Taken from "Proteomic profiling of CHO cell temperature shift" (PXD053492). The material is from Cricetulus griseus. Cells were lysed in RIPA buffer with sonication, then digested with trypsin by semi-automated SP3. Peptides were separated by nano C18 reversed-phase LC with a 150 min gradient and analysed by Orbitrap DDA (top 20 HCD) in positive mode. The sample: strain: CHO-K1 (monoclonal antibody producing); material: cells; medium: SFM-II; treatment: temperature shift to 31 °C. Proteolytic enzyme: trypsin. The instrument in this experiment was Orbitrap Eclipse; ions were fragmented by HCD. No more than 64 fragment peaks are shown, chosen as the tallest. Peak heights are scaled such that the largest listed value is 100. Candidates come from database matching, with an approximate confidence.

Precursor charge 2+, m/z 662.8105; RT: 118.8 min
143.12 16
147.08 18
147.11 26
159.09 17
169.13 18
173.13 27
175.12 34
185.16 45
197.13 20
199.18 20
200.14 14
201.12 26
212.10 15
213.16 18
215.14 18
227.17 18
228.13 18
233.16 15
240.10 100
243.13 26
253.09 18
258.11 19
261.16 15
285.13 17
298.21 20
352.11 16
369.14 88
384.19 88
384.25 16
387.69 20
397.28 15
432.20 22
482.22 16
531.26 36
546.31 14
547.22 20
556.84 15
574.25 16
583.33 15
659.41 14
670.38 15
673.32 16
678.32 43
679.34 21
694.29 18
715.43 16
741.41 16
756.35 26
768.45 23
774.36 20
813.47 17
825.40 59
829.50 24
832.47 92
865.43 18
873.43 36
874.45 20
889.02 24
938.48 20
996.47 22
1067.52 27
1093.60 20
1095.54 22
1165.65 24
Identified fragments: {"y3": 384.19, "y4": 531.26, "y5": 678.32, "y6": 825.40, "y7": 938.48, "y8": 1067.52, "b2": 258.11, "b2-H2O": 240.10, "b3-H2O": 369.14, "b4-H2O": 482.22, "internal FFH": 432.20}
Candidates, best first:
1. EQELFFFHDL - confident, 99%
Modifications: none | Precursor mass error: -5.4 ppm | Explained intensity: 31% | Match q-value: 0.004 | From protein: threonine--tRNA ligase (Tars3, A0A8C2MPQ3) | Location: 397-406 | Taxon: Cricetulus griseus | Measured neutral mass: 1323.606 Da | Specificity: one end was not made by the enzyme | Order taken from the database: E1-Q2, H8-L10